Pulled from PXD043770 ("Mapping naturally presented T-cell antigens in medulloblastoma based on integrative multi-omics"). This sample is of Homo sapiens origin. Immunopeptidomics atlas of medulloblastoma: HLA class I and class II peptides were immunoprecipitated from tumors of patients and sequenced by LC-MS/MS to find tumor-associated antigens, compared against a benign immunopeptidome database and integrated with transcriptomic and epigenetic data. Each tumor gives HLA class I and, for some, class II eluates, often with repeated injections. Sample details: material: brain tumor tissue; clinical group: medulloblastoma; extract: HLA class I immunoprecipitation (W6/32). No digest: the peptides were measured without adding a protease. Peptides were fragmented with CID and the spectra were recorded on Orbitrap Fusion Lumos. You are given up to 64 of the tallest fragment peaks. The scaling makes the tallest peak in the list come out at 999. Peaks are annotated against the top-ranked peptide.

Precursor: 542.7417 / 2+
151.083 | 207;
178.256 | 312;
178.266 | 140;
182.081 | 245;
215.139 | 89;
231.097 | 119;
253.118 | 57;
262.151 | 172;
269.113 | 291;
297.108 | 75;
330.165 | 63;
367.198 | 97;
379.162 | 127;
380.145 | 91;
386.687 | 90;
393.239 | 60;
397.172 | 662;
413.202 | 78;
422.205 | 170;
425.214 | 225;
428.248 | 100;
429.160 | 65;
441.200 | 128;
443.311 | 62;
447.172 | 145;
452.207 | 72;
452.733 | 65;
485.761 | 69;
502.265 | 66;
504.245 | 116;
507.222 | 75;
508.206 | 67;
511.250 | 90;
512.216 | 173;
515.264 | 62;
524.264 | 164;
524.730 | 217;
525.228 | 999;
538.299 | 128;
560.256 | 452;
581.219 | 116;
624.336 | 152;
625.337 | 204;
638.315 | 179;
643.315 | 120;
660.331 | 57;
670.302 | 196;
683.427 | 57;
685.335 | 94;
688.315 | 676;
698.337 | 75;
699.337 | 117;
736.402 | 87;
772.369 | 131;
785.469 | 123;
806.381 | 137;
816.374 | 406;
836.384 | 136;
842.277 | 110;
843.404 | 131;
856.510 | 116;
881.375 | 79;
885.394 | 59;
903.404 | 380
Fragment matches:
182.081 y1
269.113 y2
397.172 y3
525.228 y4
638.315 y5
231.097 b2
447.172 b4
560.256 b5
688.315 b6
816.374 b7
903.404 b8
379.162 y3-H2O
380.145 y3-NH3
507.222 y4-H2O
508.206 y4-NH3
836.384 y7-H2O
429.160 b4-H2O
670.302 b6-H2O
885.394 b8-H2O
330.165 int(SEL)
Suggested sequence: TESELQQSY [secure, 99%]
PTMs: none; Monoisotopic mass: 1083.4720 Da; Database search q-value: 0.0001; Protein's organism: Homo sapiens; Observed mass: 1083.469 Da; Residues whose order the peaks leave open: T1-E2, S3-E4